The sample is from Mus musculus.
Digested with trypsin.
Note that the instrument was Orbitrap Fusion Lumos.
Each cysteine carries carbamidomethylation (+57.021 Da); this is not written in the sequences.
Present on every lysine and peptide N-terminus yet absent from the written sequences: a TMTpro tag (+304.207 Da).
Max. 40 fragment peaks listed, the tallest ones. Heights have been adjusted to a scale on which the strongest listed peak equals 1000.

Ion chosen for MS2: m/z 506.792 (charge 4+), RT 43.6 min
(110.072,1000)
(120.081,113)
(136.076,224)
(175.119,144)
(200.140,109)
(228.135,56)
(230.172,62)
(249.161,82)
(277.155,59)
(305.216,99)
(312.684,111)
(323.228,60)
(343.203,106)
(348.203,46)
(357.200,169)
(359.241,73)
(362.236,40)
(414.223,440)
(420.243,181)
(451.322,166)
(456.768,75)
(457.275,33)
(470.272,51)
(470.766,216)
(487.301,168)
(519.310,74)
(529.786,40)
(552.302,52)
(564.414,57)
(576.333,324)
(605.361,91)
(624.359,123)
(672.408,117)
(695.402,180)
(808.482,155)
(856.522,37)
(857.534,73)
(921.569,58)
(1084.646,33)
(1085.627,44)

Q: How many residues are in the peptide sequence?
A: 15 amino acid residues.

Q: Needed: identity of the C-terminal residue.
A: Arginine, written R.

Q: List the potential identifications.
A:
#1 DVGHNIYILAHQLAR (99%)

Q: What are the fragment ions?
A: y1 = 175.119, y3 = 359.241, y4 = 487.301, y5 = 624.359, y5²⁺ = 312.684, y6 = 695.402, y6²⁺ = 348.203, y7 = 808.482, y8 = 921.569, b1 = 420.243, b2 = 519.310, b3 = 576.333, b4²⁺ = 357.200, b5²⁺ = 414.223, b6²⁺ = 470.766, b7²⁺ = 552.302, y4-NH3 = 470.272, int(NI-CO) = 200.140, int(NI) = 228.135, int(IY-CO) = 249.161, int(IY) = 277.155, immonium H = 110.072, immonium Y = 136.076, tag ion = 305.216